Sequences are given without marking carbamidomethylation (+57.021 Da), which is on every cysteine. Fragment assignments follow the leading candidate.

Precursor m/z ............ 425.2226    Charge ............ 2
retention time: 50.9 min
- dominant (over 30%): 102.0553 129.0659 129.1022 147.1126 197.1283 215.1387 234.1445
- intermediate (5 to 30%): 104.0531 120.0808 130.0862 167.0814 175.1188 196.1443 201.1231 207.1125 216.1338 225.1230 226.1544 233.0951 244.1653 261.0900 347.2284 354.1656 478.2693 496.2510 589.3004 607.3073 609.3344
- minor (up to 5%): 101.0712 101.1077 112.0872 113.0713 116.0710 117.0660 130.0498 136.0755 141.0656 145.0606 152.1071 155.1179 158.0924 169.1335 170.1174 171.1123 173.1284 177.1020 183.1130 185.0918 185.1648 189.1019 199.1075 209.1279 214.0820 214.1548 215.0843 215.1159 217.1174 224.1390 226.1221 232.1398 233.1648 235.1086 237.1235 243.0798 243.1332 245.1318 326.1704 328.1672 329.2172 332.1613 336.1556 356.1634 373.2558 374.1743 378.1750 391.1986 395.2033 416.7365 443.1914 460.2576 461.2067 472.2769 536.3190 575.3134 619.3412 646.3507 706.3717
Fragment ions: Imm-K 101.1077 | a1 102.0553 | Imm-M 104.0531 | y1-H2O 129.1022 | y1-NH3 130.0862 | y1 147.1126 | int LS-CO 173.1284 | int LS-H2O 183.1130 | int LS 201.1231 | a2 215.1387 | y2-H2O 216.1338 | y2-NH3 217.1174 | b2-H2O 225.1230 | int EM-CO 233.0951 | y2 234.1445 | int EM-H2O 243.0798 | b2 243.1332 | int ML 245.1318 | int EM 261.0900 | y3-H2O 329.2172 | int MLS 332.1613 | y3 347.2284 | b3-H2O 354.1656 | int IEM-H2O 356.1634 | int IEM 374.1743 | y4-H2O 460.2576 | int EMLS 461.2067 | y4 478.2693 | y5-H2O 589.3004 | y5 607.3073
Candidates, best first:
* EIEMLSK | moderate, 75%
* ELEMLSK | very low, 25%

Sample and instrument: This one is from Arabidopsis thaliana. Sample conditions: genotype: FER-GFP transgenic; treatment: FER-GFP pull-down. Protein cleavage by trypsin. Setup: Q Exactive Plus, HCD.